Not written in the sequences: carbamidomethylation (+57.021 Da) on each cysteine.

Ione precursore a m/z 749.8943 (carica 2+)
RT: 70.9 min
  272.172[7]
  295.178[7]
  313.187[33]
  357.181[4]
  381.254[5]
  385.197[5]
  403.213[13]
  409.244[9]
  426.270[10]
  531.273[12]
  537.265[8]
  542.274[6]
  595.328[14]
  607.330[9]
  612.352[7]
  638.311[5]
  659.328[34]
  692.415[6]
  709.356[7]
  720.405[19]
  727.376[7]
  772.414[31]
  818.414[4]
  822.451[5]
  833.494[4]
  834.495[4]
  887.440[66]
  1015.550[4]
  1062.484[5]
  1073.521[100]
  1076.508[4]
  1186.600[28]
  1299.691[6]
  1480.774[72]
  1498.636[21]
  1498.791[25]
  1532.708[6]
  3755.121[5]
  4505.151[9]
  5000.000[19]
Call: QALIWDIQQMPR
ID confidence: confident, 99%
Lower-ranked matches: none found
PTMs: none | Calculated monoisotopic mass: 1497.7762 Da | Mass error: -1.4 ppm | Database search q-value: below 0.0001 | Residues whose order the peaks leave open: Q1-A2, P11-R12
Peak labels:
272.172 y(2)
403.213 y(3)
531.273 y(4)
659.328 y(5)
772.414 y(6)
887.440 y(7)
1073.521 y(8)
537.265 y(8)^2+
1186.600 y(9)
1299.691 y(10)
313.187 b(3)
426.270 b(4)
612.352 b(5)
727.376 b(6)
295.178 b(3)-H2O
409.244 b(4)-NH3
595.328 b(5)-NH3
822.451 b(7)-H2O
1498.791 parent

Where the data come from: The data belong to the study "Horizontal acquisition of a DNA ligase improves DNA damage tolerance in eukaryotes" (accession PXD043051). Sample from Adineta vaga. The sample: material: whole animal soluble protein extract. Protein cleavage by trypsin. Acquisition instrument: timsTOF Pro.